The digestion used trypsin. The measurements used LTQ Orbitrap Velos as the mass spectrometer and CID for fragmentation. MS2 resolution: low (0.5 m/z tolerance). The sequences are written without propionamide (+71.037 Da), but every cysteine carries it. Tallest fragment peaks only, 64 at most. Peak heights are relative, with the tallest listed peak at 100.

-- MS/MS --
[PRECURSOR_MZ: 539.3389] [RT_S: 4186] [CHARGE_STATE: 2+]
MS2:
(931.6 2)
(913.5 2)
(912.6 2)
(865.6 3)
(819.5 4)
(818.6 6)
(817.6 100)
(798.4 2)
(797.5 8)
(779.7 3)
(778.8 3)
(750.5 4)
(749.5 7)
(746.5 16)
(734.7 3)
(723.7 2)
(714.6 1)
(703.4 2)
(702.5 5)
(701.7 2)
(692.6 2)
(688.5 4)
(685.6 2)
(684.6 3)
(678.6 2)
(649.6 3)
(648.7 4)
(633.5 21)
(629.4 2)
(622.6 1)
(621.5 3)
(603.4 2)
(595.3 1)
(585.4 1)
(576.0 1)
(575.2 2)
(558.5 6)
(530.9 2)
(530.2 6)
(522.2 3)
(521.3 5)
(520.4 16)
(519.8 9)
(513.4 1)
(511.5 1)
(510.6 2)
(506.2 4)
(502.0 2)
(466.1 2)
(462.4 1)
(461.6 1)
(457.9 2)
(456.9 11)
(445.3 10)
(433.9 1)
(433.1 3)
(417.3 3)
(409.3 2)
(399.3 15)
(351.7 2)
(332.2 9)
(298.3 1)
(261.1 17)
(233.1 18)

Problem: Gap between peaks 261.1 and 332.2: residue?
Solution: Subtraction gives 71.1, which matches the residue mass of alanine (A) (71.0).

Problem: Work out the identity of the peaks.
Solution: y4 (520.4), y5 +L (633.5), y6 +L (746.5), y7 +A (817.6), b2 +FI (261.1), b3 +A (332.2), b4 +L (445.3), b5 +L (558.5), b8 +PYL (931.6), a2 (233.1), a4 (417.3), y4 M+1 (521.3)

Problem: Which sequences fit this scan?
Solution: FIALLPYLK
Est. probability: 0.99

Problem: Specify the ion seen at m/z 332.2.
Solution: m/z: 332.2 | Ion: b3 | Description: the first 3 residues (FIA), charge 1+

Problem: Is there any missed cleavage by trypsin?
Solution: There are none.

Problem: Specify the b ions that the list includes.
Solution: b2, b3, b4, b5 and b8.

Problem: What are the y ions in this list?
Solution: y4, y5, y6 and y7.